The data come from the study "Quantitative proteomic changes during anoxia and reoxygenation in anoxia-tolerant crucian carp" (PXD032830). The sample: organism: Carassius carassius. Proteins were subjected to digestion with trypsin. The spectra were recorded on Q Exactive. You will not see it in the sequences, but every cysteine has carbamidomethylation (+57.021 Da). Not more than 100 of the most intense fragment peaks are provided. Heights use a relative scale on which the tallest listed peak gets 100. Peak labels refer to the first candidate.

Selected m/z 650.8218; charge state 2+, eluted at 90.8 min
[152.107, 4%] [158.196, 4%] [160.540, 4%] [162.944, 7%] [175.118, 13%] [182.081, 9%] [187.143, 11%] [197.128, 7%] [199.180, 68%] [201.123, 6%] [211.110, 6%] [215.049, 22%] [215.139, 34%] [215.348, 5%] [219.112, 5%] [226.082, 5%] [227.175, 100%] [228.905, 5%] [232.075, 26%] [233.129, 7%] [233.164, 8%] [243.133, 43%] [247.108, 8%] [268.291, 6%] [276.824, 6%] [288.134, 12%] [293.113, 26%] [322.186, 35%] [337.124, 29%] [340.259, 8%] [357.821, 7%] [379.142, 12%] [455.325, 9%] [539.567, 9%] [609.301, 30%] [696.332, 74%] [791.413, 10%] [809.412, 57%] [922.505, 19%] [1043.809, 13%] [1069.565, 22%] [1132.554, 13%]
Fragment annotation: y1 +R (175.118); y2 +F (322.186); y5 +TGE (609.301); y6 +S (696.332); y7 +L (809.412); y8 +L (922.505); y9 +F (1069.565); b2 +AC (232.075); b3 +F (379.142); y7-18 (791.413)
Suggested sequence: ACFLLSTGEFR [99%]
Chemical formula: C58H89N15O17S; Mass error: +0.7 ppm; Intensity explained: 37%; Bond coverage: 7 of 10; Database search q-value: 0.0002; Neutral mass: 1299.629 Da; Residues whose order the peaks leave open: A1-C2, T7-E9